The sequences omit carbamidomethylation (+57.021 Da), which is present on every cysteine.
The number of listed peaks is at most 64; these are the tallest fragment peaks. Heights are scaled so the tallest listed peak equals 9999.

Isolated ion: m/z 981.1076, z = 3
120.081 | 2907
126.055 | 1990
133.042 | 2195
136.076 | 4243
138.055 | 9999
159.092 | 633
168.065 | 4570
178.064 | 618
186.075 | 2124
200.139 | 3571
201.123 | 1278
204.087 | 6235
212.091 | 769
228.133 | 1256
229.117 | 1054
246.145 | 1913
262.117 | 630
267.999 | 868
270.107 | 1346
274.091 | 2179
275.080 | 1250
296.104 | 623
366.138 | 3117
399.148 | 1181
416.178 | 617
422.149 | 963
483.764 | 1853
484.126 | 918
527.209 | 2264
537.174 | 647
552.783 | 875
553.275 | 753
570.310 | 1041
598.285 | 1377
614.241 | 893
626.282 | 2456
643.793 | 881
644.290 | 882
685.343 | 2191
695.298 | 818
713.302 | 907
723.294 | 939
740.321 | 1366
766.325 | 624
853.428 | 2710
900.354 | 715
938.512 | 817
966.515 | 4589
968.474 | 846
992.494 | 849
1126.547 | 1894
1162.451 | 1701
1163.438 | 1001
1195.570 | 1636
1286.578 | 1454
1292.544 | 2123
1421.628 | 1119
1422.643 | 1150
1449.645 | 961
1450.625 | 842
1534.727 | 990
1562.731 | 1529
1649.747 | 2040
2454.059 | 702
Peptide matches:
  NIWRDPALCCYLSPGDEQVNCFNI, 0.90
Matched intensity: 47%
Cleavages seen: 11 of 23
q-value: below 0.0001
Species: Homo sapiens
Observed mass: 2940.301 Da
Termini: one end was not made by the enzyme
Peak assignments:
- Imm-F, 120.08
- Imm-C(cam), 133.04
- Imm-Y, 136.08
- Imm-W, 159.09
- a2, 200.14
- b2, 228.13
- y2-NH3, 229.12
- y2, 246.15
- internal-PGD, 270.11
- internal-PGDE, 399.15
- internal-NCF, 422.15
- b8++, 483.76
- internal-PGDEQ, 527.21
- b4, 570.31
- internal-PGDEQV, 626.28
- b10++, 643.79
- b10++ isotope, 644.29
- b5, 685.34
- b7, 853.43
- b8, 966.52
- b9, 1126.55
- b10, 1286.58
- y11, 1292.54
- b11, 1449.65
- a12, 1534.73
- b12, 1562.73
- b13, 1649.75

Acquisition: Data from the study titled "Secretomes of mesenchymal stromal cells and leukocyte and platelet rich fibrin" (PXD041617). The sample is from Homo sapiens. Conditions of this sample: material: L-PRF conditioned medium; extract: conditioned medium, 3 kDa ultrafiltration. Cleavage enzyme: trypsin. Spectra were recorded on LTQ Orbitrap Elite using HCD fragmentation.